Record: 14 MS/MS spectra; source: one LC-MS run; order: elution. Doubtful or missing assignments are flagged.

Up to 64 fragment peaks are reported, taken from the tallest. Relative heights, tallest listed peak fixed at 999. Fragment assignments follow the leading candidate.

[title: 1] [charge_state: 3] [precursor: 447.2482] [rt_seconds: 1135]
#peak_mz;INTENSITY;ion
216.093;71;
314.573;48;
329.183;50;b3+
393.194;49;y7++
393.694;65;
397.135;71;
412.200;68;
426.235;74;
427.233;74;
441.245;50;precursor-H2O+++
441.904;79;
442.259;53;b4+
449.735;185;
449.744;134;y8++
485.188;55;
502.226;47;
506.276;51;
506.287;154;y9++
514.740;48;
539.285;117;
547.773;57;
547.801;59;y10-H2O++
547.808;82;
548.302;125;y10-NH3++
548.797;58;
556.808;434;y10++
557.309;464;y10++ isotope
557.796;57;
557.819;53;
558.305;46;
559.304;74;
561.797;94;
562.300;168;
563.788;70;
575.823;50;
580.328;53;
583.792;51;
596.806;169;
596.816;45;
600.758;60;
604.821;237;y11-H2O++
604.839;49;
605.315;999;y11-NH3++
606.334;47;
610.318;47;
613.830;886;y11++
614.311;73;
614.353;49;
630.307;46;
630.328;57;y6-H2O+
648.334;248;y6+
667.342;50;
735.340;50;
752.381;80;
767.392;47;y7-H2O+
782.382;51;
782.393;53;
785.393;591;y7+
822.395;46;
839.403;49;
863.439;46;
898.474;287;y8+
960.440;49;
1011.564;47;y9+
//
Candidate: INTLIHSN(deam)GNKK - 55%; INTLIHSNGN(deam)KK - 10%
Too few site-determining ions to place the modification firmly.

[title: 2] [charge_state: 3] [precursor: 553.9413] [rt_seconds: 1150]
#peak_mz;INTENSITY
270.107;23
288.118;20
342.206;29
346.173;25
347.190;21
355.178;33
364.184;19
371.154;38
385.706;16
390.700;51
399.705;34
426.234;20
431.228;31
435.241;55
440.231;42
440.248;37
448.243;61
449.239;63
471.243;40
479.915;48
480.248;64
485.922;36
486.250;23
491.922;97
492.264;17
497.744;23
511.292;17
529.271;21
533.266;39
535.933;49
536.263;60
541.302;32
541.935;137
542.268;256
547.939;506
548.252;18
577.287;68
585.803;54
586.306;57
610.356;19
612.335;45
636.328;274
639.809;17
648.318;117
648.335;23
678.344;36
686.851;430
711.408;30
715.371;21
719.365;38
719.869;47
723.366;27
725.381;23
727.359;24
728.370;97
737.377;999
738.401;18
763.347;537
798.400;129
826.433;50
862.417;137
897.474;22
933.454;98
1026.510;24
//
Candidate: unidentified

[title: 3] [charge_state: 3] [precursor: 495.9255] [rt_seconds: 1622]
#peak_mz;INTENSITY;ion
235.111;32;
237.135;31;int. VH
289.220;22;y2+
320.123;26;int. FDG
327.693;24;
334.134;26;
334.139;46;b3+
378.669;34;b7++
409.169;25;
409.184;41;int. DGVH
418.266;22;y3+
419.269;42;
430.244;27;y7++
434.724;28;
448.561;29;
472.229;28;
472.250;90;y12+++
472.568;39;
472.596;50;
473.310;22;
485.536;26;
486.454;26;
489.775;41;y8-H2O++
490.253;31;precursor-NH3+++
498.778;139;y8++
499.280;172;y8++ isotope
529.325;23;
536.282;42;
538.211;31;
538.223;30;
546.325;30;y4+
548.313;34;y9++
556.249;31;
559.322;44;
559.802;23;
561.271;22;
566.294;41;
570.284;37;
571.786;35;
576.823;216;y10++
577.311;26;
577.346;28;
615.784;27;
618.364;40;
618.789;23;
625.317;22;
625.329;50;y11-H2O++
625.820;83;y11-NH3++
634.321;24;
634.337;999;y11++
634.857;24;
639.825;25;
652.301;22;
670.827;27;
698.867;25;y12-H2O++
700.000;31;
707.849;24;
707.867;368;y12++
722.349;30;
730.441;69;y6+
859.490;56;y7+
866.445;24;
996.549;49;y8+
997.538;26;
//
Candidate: AFDGVHELAQEK(me)K - 70%; AFDGVHELAQE(me)KK - 15%; AFDGVHELAQEKK(me) - 5%
Too few site-determining ions to place the modification firmly.

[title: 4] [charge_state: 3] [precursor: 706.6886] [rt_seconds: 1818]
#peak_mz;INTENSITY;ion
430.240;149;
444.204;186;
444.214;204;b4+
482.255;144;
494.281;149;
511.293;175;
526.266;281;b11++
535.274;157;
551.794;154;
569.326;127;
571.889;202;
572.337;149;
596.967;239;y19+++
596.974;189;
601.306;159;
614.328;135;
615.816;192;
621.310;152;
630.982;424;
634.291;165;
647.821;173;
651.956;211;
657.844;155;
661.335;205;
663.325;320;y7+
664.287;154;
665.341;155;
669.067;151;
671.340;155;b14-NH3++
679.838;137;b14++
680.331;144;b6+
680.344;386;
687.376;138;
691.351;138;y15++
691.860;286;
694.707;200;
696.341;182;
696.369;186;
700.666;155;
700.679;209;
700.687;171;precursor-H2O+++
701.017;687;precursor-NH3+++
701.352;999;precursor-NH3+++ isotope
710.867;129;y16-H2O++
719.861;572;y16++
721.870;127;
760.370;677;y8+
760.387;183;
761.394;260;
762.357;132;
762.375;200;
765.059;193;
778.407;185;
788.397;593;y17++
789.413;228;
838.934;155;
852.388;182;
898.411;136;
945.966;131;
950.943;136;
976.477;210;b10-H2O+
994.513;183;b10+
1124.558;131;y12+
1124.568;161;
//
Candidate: EVTNVHGSGIGLGHPVGCTGAR - 85%

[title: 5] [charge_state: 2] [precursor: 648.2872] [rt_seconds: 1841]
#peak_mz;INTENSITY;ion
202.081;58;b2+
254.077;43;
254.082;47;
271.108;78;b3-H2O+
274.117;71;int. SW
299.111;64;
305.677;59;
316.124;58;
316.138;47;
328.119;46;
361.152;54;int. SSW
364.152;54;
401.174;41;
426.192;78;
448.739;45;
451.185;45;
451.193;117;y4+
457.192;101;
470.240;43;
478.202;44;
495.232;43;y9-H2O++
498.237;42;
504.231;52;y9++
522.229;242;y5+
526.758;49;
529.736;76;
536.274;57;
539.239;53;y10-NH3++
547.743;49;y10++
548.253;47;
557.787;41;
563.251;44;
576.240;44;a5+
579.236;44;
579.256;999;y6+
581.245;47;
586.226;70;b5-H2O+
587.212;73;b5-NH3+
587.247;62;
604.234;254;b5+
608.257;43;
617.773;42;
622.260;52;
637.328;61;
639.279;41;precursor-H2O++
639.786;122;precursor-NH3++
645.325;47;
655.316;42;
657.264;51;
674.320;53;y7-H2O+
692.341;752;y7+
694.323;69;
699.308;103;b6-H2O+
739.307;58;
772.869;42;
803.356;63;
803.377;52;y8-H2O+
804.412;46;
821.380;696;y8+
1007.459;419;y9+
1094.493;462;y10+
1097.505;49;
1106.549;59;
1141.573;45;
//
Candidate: NSSWELGASC(cam)GK - 99%

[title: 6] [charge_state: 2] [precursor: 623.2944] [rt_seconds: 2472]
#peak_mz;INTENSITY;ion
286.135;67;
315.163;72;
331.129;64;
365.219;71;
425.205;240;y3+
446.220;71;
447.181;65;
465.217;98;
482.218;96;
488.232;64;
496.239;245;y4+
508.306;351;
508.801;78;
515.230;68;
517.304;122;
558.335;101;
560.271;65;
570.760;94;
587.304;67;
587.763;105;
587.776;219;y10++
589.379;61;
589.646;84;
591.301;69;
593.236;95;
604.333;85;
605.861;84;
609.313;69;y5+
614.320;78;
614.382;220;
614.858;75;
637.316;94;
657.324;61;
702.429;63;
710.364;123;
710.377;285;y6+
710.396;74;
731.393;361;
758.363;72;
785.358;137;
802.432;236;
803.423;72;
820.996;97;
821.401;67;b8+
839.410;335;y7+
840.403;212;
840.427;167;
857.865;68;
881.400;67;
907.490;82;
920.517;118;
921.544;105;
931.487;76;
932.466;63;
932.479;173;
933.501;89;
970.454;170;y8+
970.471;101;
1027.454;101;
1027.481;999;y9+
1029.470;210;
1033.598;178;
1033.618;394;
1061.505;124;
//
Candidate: AFGMETIAYDK - 99%

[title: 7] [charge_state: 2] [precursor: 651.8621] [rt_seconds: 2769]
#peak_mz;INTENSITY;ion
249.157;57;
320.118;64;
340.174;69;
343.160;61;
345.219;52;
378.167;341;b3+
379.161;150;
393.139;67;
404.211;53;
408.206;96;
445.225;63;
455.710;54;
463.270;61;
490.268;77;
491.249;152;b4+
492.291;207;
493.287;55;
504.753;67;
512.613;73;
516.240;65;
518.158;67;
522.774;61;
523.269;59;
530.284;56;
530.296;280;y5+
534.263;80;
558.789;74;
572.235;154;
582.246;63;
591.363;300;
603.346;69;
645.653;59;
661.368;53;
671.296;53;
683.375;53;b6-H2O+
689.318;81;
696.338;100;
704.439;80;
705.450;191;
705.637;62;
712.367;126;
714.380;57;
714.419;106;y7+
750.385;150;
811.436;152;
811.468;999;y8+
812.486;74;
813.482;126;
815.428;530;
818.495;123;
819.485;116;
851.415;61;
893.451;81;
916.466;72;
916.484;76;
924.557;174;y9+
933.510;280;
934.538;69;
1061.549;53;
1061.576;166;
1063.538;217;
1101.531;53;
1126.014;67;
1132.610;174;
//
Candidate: DVYLPLAPTANK as its M+1 isotope - 80%

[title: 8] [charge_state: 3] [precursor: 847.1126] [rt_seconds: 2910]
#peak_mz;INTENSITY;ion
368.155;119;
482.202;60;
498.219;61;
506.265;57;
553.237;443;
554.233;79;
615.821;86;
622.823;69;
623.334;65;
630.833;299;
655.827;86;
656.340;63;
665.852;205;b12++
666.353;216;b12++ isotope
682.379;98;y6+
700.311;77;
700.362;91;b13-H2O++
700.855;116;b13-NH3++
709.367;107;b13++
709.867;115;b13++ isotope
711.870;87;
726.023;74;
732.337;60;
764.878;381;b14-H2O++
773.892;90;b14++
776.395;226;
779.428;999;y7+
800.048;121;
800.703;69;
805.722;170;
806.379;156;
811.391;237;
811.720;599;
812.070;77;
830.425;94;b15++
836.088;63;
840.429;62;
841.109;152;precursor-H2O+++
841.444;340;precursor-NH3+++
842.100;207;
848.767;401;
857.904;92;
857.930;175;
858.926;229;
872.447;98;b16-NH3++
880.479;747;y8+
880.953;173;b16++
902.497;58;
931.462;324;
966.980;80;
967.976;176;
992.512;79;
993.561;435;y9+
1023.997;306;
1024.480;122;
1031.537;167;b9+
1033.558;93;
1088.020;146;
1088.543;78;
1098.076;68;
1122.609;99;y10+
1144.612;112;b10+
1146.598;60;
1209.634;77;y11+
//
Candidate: FTVTEKPEVIDASELTPAVTTYK - 90%

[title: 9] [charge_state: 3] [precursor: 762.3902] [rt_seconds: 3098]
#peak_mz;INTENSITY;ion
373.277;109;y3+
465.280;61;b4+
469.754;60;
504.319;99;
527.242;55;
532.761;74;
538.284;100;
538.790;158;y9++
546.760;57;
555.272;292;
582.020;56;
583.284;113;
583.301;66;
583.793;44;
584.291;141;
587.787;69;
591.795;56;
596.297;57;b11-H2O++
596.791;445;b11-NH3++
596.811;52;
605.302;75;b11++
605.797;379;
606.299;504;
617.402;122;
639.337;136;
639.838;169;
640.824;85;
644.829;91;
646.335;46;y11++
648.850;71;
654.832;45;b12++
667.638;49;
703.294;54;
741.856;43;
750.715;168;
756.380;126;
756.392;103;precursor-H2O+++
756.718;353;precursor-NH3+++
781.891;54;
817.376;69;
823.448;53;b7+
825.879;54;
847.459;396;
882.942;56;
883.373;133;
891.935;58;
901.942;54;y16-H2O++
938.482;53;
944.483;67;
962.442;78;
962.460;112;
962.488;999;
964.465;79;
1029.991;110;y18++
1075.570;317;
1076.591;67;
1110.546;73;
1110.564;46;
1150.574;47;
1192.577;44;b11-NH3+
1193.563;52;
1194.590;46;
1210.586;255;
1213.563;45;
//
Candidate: IITHPNFNGNTVDNDIM(ox)LIK - 20%; IITHP(ox)NFNGNTVDNDIMLIK - 5%
Too few site-determining ions to place the modification firmly.

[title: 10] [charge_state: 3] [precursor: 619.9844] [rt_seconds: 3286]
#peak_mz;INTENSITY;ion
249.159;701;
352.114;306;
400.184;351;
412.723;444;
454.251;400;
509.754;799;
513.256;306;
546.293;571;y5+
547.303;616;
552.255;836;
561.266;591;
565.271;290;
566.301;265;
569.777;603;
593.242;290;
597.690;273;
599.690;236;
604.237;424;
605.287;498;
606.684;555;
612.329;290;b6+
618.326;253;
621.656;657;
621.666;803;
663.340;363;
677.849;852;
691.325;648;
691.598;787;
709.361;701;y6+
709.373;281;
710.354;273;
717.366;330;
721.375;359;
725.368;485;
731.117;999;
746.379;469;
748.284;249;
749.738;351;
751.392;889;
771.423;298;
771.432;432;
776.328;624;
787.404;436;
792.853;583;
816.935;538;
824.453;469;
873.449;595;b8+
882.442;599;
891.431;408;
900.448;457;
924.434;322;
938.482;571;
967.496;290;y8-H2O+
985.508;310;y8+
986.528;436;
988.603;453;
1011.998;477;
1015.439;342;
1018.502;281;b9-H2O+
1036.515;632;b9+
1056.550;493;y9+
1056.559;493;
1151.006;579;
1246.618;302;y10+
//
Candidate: VIDQGVW(kyn)AYLYVSNAR - 40%

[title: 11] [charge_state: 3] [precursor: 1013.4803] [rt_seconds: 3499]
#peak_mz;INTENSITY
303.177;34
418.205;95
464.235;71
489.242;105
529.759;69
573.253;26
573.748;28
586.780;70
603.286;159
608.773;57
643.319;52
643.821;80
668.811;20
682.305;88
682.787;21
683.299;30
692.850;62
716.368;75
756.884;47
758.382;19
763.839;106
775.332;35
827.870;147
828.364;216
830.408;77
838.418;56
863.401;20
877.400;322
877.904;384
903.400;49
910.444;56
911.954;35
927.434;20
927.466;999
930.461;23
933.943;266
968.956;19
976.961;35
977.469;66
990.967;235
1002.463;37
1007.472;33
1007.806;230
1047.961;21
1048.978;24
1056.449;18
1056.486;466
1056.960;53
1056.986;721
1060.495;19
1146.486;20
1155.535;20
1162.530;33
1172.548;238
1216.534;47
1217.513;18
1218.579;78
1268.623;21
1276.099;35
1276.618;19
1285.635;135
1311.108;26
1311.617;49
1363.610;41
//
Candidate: no peptide assigned

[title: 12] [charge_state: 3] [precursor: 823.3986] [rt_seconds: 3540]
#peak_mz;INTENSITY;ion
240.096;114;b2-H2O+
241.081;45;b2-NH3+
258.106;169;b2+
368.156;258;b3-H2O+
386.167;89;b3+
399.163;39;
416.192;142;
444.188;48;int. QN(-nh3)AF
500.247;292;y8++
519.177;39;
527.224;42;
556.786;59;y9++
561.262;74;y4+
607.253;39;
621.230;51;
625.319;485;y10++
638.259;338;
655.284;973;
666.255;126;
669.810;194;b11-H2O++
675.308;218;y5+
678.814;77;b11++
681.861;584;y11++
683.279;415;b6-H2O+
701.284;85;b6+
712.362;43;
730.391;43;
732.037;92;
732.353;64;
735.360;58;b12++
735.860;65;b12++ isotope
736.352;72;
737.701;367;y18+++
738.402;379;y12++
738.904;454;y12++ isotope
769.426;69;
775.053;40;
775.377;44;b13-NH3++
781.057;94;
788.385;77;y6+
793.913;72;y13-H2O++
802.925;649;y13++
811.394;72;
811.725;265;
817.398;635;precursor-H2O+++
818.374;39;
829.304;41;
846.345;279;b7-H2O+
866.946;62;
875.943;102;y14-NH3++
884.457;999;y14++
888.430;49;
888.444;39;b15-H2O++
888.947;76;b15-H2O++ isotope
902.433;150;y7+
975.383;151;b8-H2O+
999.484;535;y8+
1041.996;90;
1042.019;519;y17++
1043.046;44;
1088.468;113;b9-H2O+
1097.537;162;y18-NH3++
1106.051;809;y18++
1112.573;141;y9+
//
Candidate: EQQN(-nh3)AFYEILHLPNLNEEQR - 70%

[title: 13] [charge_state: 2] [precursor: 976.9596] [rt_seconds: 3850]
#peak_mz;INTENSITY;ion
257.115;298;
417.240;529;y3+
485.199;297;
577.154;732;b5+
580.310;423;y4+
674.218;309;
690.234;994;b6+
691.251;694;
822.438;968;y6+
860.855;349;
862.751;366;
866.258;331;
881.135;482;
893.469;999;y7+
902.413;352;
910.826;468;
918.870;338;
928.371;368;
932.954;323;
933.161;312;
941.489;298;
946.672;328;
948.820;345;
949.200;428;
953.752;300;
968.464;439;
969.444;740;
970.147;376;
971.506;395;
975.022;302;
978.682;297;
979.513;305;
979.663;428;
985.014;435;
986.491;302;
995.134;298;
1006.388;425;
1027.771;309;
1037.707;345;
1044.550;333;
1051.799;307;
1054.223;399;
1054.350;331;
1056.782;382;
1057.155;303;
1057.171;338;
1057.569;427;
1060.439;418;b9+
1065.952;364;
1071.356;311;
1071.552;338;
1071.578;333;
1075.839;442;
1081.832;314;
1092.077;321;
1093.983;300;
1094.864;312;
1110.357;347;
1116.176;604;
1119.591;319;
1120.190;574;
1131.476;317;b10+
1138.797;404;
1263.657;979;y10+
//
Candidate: N(deam)GDC(cam)ELQELAEIYEIR - 30%

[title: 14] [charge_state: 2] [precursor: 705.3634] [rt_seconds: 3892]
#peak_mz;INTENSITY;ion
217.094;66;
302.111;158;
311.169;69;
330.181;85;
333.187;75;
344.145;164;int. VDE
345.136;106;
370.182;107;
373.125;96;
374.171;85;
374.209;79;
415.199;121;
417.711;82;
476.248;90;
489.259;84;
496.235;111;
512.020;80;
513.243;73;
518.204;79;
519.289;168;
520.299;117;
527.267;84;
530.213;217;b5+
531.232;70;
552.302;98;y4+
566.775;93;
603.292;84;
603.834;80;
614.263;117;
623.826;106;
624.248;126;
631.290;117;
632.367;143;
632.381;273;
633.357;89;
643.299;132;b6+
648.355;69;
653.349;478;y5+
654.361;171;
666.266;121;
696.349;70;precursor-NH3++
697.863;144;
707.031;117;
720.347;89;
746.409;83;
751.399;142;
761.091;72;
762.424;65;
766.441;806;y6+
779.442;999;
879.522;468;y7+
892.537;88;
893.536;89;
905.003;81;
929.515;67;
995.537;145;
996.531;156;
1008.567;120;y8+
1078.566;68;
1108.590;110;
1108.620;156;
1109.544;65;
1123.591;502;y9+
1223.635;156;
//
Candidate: DAVDELITYLEK as its M+1 isotope - 99%

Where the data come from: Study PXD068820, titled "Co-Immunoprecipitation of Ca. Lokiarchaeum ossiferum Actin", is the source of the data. Organism(s): Candidatus Lokiarchaeum ossiferum. Experimental condition: material: formaldehyde-crosslinked cell lysate; treatment: anti-Lokiactin antibody pull-down; extract: immunoprecipitation, on-bead digest. The sample was digested using trypsin. Data were collected on timsTOF HT.